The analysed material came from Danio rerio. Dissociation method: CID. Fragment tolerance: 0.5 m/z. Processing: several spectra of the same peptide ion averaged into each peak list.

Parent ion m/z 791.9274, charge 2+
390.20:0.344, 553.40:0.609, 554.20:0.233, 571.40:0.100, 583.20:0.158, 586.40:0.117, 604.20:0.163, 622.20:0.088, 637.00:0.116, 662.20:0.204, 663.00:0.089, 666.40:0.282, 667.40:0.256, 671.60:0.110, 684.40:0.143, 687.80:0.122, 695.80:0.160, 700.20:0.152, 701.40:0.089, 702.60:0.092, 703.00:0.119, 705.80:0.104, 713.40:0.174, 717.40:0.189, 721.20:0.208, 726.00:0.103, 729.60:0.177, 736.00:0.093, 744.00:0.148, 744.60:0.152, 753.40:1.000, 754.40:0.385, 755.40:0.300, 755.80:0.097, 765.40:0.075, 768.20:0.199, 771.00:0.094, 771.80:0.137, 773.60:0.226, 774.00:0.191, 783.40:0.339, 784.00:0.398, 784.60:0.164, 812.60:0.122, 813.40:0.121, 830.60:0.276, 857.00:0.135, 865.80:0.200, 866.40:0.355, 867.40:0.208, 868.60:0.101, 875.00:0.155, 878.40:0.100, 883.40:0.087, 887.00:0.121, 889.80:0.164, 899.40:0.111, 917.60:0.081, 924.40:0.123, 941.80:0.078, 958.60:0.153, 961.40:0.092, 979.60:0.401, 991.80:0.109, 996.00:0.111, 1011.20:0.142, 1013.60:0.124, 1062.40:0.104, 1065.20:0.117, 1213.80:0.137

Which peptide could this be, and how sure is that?
* AGIQSFLLSIYNEK [0.99]

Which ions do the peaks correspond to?
390.20: y3; 553.40: y4; 666.40: y5; 753.40: y6; 866.40: y7; 979.60: y8; 1213.80: y10; 671.60: y11²⁺; 604.20: b6; 717.40: b7; 830.60: b8; 917.60: b9; 586.40: b6-H2O; 812.60: b8-H2O; 1013.60: b10-NH3; 754.40: y6+i; 867.40: y7+i

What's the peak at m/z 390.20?
The identity of the m/z 390.20 peak is y3: the last 3 residues (NEK), charge 1+.

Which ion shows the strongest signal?
The identity of the m/z 753.40 peak is y6: the last 6 residues (SIYNEK), charge 1+.

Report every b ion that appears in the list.
b6, b7, b8 and b9.

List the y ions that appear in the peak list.
y3, y4, y5, y6, y7, y8, y10 and y11.